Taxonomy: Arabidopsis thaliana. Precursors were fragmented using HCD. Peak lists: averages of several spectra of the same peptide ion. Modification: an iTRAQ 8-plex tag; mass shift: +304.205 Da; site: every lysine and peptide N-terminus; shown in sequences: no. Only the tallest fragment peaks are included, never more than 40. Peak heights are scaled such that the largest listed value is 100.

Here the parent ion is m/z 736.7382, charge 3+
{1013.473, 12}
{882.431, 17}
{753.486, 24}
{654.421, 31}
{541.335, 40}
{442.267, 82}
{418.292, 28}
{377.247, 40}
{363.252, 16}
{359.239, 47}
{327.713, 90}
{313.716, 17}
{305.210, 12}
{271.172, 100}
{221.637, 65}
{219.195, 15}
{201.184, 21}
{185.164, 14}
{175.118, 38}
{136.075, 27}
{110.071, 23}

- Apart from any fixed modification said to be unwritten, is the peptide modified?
  No, nothing to report.

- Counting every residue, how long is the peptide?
  17 amino acid residues.

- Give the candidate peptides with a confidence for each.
  HVLVILTDMSSYADALR [0.99]

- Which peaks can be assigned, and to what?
  imm(H) at 110.071; imm(Y) at 136.075; y1 at 175.118; b1^2+ at 221.637; b2^2+ at 271.172; intact tag at 305.210; b3^2+ at 327.713; y3 at 359.239; b4^2+ at 377.247; b1 at 442.267; b2 at 541.335; b3 at 654.421; b4 at 753.486; y8 at 882.431; y9 at 1013.473

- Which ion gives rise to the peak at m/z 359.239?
  The ion y3 accounts for m/z 359.239: the last 3 residues (ALR), charge 1+.